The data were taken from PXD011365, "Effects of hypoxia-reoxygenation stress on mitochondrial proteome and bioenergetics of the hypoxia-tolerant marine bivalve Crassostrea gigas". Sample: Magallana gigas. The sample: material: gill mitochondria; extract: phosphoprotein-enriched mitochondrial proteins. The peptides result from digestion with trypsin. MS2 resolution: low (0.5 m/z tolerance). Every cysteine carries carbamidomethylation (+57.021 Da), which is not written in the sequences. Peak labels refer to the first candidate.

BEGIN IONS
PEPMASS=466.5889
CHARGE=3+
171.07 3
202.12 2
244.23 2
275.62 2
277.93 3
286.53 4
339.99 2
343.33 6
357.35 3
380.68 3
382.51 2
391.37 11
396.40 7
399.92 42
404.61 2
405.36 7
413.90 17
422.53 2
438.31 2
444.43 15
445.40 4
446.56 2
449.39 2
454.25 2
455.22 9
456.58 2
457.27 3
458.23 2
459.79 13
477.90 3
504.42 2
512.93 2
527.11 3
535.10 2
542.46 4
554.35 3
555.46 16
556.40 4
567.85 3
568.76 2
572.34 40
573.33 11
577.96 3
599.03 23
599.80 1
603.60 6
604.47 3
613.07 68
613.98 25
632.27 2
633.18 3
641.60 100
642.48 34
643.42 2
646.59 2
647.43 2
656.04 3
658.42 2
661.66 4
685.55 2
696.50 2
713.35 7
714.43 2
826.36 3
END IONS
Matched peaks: 202.12 = b2, 244.23 = y2, 343.33 = y6^2, 399.92 = y10^3, 413.90 = b7^2, 444.43 = y4, 445.40 = y4+i, 477.90 = b8^2, 542.46 = y9^2, 554.35 = y5-H2O, 555.46 = y5-NH3, 556.40 = y5-NH3+i, 572.34 = y5, 573.33 = y5+i, 577.96 = b10^2, 599.03 = y10^2, 656.04 = y11^2, 713.35 = b6, 714.43 = b6+i, 826.36 = b7
Rank 1: SNIHNFIQSLPK - 0.99
Calculated monoisotopic mass: 1396.7463 Da
Cleavages seen: 7 of 11
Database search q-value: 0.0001
Residues the ladder does not order: H4-F6, S9-L10, P11-K12